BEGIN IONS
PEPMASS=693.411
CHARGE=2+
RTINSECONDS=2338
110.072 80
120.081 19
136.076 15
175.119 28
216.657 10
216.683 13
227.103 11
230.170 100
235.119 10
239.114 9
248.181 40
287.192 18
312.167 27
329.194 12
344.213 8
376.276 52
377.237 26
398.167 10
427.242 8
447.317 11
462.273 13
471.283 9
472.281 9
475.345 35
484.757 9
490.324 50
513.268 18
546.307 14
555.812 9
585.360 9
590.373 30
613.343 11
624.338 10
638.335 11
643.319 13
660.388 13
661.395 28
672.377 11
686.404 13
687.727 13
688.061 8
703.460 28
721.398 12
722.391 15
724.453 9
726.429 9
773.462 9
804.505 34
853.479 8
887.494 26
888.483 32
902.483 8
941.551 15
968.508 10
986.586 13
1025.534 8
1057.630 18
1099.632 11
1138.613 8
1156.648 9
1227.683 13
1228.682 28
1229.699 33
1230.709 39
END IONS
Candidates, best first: {"[TMT6plex]-GPIYLGGVAPGR": 0.90}
Chemical formula: C61[13C]4H105N16[15N]O16
Calculated monoisotopic mass: 1384.8030 Da
Matched intensity: 22%
Backbone bonds with an ion: 6 of 11
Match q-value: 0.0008
Organism: Rattus norvegicus
Fragment ions: 230.170 (cleaved tag) | 175.119 (y1) | 312.167 (y3-NH3) | 287.192 (b1) | 1057.630 (b9) | 136.076 (Imm-Y) | 660.388 (b4) | 986.586 (b8) | 329.194 (y3) | 613.343 (y7) | 1099.632 (y11) | 726.429 (y8)

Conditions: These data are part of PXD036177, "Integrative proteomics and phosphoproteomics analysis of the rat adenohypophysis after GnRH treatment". Derived from Rattus norvegicus. The enzyme used for digestion was trypsin. Data were collected with HCD fragmentation on Q Exactive HF.